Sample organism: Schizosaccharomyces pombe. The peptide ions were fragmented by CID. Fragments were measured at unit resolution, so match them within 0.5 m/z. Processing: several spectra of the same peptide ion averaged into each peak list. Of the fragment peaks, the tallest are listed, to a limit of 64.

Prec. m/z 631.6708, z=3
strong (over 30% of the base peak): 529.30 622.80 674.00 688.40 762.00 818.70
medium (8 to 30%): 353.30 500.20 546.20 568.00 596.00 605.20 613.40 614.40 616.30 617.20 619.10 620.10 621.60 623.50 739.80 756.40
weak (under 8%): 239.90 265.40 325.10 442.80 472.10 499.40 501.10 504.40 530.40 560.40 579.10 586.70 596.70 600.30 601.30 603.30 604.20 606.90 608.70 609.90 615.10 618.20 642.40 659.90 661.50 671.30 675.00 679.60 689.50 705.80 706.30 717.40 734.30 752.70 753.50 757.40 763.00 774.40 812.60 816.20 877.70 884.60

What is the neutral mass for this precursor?
The expression (m/z − 1.00728) × 3 evaluates to 1891.991 Da.

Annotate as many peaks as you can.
{"529.30": "y4", "642.40": "y5 +L", "756.40": "y6 +N", "884.60": "y7 +Q", "442.80": "y7++", "499.40": "y8++ +I", "568.00": "y9++ +H", "688.40": "y11++ +LQ", "762.00": "y12++ +F", "818.70": "y13++ +L", "546.20": "y13+++", "622.80": "y10-H2O++", "353.30": "b3-H2O", "500.20": "b4-H2O", "613.40": "b5-H2O", "674.00": "b11-H2O++", "501.10": "b4-H2O 13C", "530.40": "y4 13C", "614.40": "b5-H2O 13C", "757.40": "y6 13C"}

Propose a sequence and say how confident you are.
EQLFLQHIQNLPQER (confident)

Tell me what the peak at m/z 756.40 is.
The peak at m/z 756.40 belongs to y6, i.e. the last 6 residues (NLPQER), charge 1+.

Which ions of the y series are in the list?
y4, y5, y6, y7, y8, y9, y11, y12 and y13.